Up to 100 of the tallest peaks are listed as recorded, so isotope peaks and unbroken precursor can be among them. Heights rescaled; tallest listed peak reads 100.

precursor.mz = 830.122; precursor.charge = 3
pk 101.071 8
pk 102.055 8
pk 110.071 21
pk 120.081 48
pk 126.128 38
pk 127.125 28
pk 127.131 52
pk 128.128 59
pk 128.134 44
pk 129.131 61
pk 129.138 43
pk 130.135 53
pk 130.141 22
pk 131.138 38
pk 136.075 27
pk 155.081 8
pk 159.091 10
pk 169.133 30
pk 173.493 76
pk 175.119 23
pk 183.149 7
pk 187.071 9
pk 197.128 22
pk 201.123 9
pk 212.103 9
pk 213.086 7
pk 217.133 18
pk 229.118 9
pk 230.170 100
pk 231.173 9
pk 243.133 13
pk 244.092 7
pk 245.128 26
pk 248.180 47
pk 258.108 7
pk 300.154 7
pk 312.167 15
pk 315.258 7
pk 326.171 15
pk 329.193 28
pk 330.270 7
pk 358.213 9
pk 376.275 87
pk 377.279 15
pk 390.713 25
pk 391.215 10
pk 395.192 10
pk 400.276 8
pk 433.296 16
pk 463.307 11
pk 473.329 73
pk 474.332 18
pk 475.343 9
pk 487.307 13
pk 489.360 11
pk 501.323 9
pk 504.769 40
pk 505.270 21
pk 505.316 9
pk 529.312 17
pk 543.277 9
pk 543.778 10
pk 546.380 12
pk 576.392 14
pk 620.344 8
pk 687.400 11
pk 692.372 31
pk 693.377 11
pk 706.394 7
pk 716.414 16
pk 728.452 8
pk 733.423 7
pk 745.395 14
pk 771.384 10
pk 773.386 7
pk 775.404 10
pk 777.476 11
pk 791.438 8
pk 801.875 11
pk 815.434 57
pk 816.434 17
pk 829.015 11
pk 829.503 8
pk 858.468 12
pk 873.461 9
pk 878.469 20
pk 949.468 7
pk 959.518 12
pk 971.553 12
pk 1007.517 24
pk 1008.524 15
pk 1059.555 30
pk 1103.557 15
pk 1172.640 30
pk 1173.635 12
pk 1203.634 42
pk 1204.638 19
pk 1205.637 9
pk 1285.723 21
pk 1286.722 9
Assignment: (+229.16)-DLEK(+100.02)PFLLPVESVYSIPGR (high, 90%)
Modified residues: a TMT 6/10/11-plex tag on the N-terminus and succinylation on K4 | Chemical formula: C113[13C]4H183N24[15N]O34 | Calculated mass: 2487.3464 Da | Matched intensity: 53% | Bonds covered: 11 of 18 | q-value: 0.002 | Residues whose order the peaks leave open: D1-K4, P5-F6, P9-V10, S15-I16, P17-G18
Fragment matches:
- 230.17: tag ion
- 129.13: reporter
- 128.13: reporter
- 815.43: b4
- 130.14: reporter
- 127.13: reporter
- 120.08: imm. F
- 128.13: reporter
- 129.14: reporter
- 1203.63: y11
- 131.14: reporter
- 126.13: reporter
- 692.37: y6
- 1172.64: b7
- 1059.56: b6
- 329.19: y3
- 127.13: reporter
- 136.08: imm. Y
- 1007.52: y9
- 175.12: y1
- 130.14: reporter
- 1285.72: b8
- 878.47: y8
- 1204.64: y11 isotope
- 529.31: y5
- 816.43: b4 isotope
- 326.17: internal-PVE
- 1008.52: y9 isotope
- 312.17: y3-NH3
- 1173.64: b7 isotope
- 693.38: y6 isotope
- 231.17: tag ion isotope
- 358.21: internal-PFL
- 1286.72: b8 isotope
- 1205.64: y11 2nd isotope
- 791.44: y7
- 102.06: imm. E
- 706.39: y13-H2O(2+)

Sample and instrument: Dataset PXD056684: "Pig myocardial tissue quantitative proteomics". In terms of species, the sample is from Sus scrofa domesticus. Experimental condition: strain: Large White; material: myocardial tissue. The digesting enzyme was trypsin. Instrument used: Orbitrap Fusion. Fragmentation used: HCD.